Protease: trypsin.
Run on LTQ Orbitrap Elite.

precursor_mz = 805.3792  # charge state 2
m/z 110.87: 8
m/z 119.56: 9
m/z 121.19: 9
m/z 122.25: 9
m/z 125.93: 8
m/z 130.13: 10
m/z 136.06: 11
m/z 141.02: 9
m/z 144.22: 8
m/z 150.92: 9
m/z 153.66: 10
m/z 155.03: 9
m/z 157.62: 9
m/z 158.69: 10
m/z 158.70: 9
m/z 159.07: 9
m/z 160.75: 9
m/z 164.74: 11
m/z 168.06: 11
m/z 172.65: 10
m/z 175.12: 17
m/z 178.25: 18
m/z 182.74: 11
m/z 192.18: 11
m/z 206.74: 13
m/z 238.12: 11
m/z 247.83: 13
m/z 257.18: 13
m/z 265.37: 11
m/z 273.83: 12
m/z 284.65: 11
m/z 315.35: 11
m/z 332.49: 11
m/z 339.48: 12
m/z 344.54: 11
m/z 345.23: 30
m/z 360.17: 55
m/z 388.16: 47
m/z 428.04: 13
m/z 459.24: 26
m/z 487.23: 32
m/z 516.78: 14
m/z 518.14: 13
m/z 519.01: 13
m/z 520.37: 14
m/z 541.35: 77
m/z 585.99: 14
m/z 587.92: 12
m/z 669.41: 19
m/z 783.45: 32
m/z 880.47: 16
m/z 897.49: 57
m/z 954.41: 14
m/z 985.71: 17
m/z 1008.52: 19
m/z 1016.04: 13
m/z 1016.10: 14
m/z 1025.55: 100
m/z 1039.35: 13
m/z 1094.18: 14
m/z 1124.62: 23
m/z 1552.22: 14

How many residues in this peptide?
15 amino acid residues.

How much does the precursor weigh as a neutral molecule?
From (m/z − 1.00728) × 2 we get 1608.744 Da.

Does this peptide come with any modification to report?
Yes, namely phosphorylation on S4.

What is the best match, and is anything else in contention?
GGGS[Phospho]FVQNNQPVGLR (0.99)

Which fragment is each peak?
175.12 = y1+, 345.23 = y3+, 388.16 = b5-H3PO4+, 487.23 = b6-H3PO4+, 541.35 = y5+, 669.41 = y6+, 783.45 = y7+, 880.47 = y8-NH3+, 897.49 = y8+, 1008.52 = y9-NH3+, 1025.55 = y9+, 1124.62 = y10+